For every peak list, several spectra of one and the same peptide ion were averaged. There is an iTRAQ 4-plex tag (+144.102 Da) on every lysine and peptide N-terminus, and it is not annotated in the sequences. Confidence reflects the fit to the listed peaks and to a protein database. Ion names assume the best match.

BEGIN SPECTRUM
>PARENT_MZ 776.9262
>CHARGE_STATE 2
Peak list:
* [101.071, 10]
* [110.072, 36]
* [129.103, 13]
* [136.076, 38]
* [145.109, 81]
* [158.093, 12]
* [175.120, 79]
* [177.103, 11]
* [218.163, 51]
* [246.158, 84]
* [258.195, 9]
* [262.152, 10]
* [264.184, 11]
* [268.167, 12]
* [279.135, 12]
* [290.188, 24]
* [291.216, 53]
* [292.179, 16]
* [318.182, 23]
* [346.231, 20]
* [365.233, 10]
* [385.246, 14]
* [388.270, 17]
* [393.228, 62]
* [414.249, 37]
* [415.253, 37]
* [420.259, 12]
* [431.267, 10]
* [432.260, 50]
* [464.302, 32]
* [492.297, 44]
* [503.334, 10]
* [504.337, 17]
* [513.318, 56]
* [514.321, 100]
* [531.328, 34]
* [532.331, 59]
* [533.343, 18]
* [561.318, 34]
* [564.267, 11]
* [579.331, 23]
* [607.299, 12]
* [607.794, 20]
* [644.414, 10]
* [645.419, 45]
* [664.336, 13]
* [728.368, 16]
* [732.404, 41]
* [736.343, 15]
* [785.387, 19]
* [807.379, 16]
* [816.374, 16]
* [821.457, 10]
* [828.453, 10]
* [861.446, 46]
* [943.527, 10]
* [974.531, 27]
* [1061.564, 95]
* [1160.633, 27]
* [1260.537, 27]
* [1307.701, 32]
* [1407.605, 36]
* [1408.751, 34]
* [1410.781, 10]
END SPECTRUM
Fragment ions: y1 175.120 | y2 262.152 | y7 732.404 | y8 861.446 | y9 974.531 | y10 1061.564 | y11 1160.633 | y12 1307.701 | b1 246.158 | b2 393.228 | b3 492.297 | b4 579.331 | b6 821.457 | y1-NH3 158.093 | b4-H2O 561.318 | a1 218.163 | a2 365.233 | a3 464.302 | Imm-Q 101.071 | intact tag 145.109
Putative peptide: TFVSIESAAQISR (prob. 99%)
Mods: only the fixed ones
Formula: C65[13C]3H113N18[15N]O22
Monoisotopic mass: 1551.8379 Da
Residues whose order the peaks leave open: S7-I11

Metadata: The sample under study is from Plasmodium falciparum. Ions fragmented via HCD.